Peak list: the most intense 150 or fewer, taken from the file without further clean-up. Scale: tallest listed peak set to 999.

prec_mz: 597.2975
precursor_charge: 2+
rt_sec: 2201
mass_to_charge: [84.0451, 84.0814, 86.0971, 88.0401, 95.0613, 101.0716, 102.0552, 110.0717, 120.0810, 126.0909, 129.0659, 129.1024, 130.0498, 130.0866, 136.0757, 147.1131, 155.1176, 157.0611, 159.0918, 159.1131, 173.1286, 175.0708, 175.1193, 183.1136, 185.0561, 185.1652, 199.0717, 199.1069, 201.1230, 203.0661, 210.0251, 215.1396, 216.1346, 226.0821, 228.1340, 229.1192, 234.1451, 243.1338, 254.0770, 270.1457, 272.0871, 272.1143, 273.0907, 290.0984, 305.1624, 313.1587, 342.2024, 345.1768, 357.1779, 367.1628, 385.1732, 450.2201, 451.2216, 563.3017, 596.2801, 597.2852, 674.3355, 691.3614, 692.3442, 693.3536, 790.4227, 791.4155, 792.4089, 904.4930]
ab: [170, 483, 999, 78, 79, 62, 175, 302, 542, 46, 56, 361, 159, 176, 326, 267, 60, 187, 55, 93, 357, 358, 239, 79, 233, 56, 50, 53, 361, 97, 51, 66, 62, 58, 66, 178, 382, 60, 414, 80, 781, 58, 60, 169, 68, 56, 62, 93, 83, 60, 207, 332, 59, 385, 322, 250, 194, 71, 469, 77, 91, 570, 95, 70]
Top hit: DSSLVQ(deam)LSESK (99%)
Modifications: deamidation on Q6 | Molecular formula: C49H84N12O22 | Theoretical neutral mass: 1192.5823 Da | Error: -1.6 ppm | Matched intensity: 67% | Protein: Calcium-binding and coiled-coil domain-containing protein 1 (CALCOCO1, Q9P1Z2) | Organism: Homo sapiens | Residues the ladder does not order: D1-S2, S8-E9
Explained peaks: {"84.0451": "immonium E-H2O", "84.0814": "immonium K-NH3", "86.0971": "immonium L/I", "88.0401": "a(1)+", "102.0552": "immonium E", "129.1024": "y(1)-H2O+", "130.0866": "y(1)-NH3+", "147.1131": "y(1)+", "173.1286": "int. SL-CO", "175.0708": "a(2)+", "183.1136": "int. SL-H2O", "185.0561": "b(2)-H2O+", "201.1230": "int. SL", "203.0661": "b(2)+", "215.1396": "int. Q(deam)L-CO", "216.1346": "y(2)-H2O+", "229.1192": "int. VQ(deam)", "234.1451": "y(2)+", "243.1338": "int. Q(deam)L", "272.0871": "b(3)-H2O+", "273.0907": "b(3)-H2O+ iso1", "290.0984": "b(3)+", "342.2024": "int. LVQ(deam)", "345.1768": "y(3)-H2O+", "385.1732": "b(4)-H2O+", "450.2201": "y(4)+", "451.2216": "y(4)+ iso1", "563.3017": "y(5)+", "674.3355": "y(6)-H2O+", "692.3442": "y(6)+", "693.3536": "y(6)+ iso1", "791.4155": "y(7)+", "904.4930": "y(8)+"}

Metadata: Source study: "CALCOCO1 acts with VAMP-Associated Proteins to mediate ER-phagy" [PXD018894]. Source species: Homo sapiens. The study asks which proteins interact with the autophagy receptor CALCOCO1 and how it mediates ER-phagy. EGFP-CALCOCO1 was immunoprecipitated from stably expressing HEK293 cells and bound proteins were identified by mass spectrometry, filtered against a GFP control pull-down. Recorded for this sample: strain: Flp-In T-REx HEK293; material: cell lysate; genotype: stable expression of EGFP-CALCOCO1; treatment: bait: EGFP-CALCOCO1; extract: GFP immunoprecipitate. Protease: trypsin. Spectra were recorded on Q Exactive using HCD fragmentation.